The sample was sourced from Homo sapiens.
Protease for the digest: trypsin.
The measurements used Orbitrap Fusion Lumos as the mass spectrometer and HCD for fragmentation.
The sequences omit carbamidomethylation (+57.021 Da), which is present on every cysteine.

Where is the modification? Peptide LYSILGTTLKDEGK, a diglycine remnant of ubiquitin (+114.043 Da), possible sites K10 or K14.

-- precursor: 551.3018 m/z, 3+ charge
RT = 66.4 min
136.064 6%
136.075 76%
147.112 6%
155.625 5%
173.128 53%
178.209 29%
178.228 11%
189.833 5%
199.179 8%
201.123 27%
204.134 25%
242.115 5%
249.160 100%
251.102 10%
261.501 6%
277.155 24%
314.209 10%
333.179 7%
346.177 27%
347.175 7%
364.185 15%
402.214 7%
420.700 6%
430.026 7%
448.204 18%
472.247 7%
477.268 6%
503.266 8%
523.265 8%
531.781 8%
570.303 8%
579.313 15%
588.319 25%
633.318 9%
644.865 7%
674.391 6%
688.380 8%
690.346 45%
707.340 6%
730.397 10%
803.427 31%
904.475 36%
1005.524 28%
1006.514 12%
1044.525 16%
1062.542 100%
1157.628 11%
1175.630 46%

y(2) at 204.134, y(3) at 333.179 and y(4) at 448.204 can be explained by K10 but not by K14. Assigned site K10: LYSILGTTLK(gg)DEGK.

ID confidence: 0.99
Fragment matches: 136.075 imm(Y); 147.112 y(1); 173.128 int SI-28; 201.123 int SI; 204.134 y(2); 249.160 a(2); 251.102 int YS; 277.155 b(2); 314.209 int SIL; 333.179 y(3); 346.177 b(3)-18; 364.185 b(3); 402.214 y(6)(2+); 448.204 y(4); 477.268 b(4); 503.266 y(8)(2+); 523.265 y(9)-17(2+); 531.781 y(9)(2+); 579.313 y(10)-18(2+); 588.319 y(10)(2+); 644.865 y(11)(2+); 688.380 y(12)(2+); 690.346 y(5); 803.427 y(6); 904.475 y(7); 1005.524 y(8); 1044.525 y(9)-18; 1062.542 y(9); 1157.628 y(10)-18; 1175.630 y(10)